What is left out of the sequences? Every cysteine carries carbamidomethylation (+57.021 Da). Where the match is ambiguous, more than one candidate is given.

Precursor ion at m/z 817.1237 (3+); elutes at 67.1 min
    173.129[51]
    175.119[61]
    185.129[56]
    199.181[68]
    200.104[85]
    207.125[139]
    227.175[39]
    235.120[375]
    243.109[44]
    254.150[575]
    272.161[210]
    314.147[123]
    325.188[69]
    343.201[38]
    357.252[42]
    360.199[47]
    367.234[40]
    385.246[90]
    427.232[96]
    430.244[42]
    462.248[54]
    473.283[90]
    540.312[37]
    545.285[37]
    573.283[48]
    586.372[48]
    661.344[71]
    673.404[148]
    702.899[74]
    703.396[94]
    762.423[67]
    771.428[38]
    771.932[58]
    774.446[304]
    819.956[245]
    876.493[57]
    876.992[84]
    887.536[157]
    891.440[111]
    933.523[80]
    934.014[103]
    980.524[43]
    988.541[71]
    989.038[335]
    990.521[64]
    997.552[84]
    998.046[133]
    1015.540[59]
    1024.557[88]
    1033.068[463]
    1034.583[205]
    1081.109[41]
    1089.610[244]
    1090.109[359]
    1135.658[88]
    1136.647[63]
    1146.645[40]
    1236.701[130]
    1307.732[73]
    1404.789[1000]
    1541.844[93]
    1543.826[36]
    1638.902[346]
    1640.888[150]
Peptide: ASILAQNLPHPATTFLTSLINAR
Reliability: firm, 99%
Modified residues: none; Calculated mass: 2448.3489 Da; Error: +0.2 ppm; Share of listed intensity explained: 86%; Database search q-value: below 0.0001; Protein's organism: Gibberella zeae; Precursor neutral mass: 2448.349 Da
Peaks accounted for:
    173.129[51] <none>
    175.119[61] <y1>
    185.129[56] <int LA>
    199.181[68] <int IL-CO>
    200.104[85] <int AQ>
    207.125[139] <int PH-CO>
    227.175[39] <int IL>
    235.120[375] <int PH>
    243.109[44] <int QN>
    254.150[575] <b3-H2O>
    272.161[210] <b3>
    314.147[123] <int AQN>
    325.188[69] <int NLP>
    343.201[38] <none>
    357.252[42] <a4>
    360.199[47] <y3>
    367.234[40] <b4-H2O>
    385.246[90] <b4>
    427.232[96] <int LAQN>
    430.244[42] <none>
    462.248[54] <int NLPH>
    473.283[90] <y4>
    540.312[37] <none>
    545.285[37] <none>
    573.283[48] <none>
    586.372[48] <y5>
    661.344[71] <none>
    673.404[148] <y6>
    702.899[74] <y13^2>
    703.396[94] <y13^2 isotope>
    762.423[67] <y14-H2O^2>
    771.428[38] <y14^2>
    771.932[58] <y14^2 isotope>
    774.446[304] <y7>
    819.956[245] <y15^2>
    876.493[57] <y16^2>
    876.992[84] <y16^2 isotope>
    887.536[157] <y8>
    891.440[111] <none>
    933.523[80] <y17^2>
    934.014[103] <none>
    980.524[43] <b19-NH3^2>
    988.541[71] <y18-H2O^2>
    989.038[335] <b19^2>
    990.521[64] <none>
    997.552[84] <y18^2>
    998.046[133] <y18^2 isotope>
    1015.540[59] <none>
    1024.557[88] <y19-NH3^2>
    1033.068[463] <y19^2>
    1034.583[205] <none>
    1081.109[41] <y20-NH3^2>
    1089.610[244] <y20^2>
    1090.109[359] <y20^2 isotope>
    1135.658[88] <y10>
    1136.647[63] <none>
    1146.645[40] <none>
    1236.701[130] <y11>
    1307.732[73] <y12>
    1404.789[1000] <y13>
    1541.844[93] <y14>
    1543.826[36] <none>
    1638.902[346] <y15>
    1640.888[150] <none>

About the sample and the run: Species sampled: Fusarium graminearum. The sample: extract: stress granule-enriched fraction. Proteins were digested with trypsin. Note that the instrument was Q Exactive.